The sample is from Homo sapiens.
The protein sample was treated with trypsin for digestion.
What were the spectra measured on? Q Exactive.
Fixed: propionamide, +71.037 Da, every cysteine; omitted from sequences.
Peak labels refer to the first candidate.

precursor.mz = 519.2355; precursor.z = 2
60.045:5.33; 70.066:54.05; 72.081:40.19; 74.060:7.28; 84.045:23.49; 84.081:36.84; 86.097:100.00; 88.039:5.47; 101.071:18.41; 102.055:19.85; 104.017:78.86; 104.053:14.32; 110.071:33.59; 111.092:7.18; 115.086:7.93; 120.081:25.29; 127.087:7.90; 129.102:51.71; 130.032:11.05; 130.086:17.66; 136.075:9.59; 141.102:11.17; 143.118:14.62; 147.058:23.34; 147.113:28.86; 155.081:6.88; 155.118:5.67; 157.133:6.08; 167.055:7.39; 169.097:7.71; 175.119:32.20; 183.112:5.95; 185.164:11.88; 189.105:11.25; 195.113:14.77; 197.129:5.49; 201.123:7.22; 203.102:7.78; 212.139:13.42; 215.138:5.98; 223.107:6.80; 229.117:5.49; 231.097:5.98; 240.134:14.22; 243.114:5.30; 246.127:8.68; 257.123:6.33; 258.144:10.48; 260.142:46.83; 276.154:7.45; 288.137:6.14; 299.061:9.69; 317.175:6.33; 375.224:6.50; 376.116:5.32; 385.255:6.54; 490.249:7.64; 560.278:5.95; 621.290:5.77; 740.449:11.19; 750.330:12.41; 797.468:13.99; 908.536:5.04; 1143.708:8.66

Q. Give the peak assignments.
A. 147.113 (y(1) +K); 276.154 (y(2) +E); 375.224 (y(3) +V); 490.249 (y(4) +D); 621.290 (y(5) +M); 750.330 (y(6) +E); 288.137 (b(2) +CL); 129.102 (y(1)-18); 130.086 (y(1)-17); 258.144 (y(2)-18); 147.058 (a(1)); 260.142 (a(2)); 376.116 (int. EMD); 72.081 (V immonium); 84.045 (E-18 immonium); 84.081 (K-17 immonium); 86.097 (L/I immonium); 88.039 (D immonium); 102.055 (E immonium); 104.053 (M immonium)

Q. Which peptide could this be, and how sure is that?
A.
- CLEMDVEK (confidence 99%)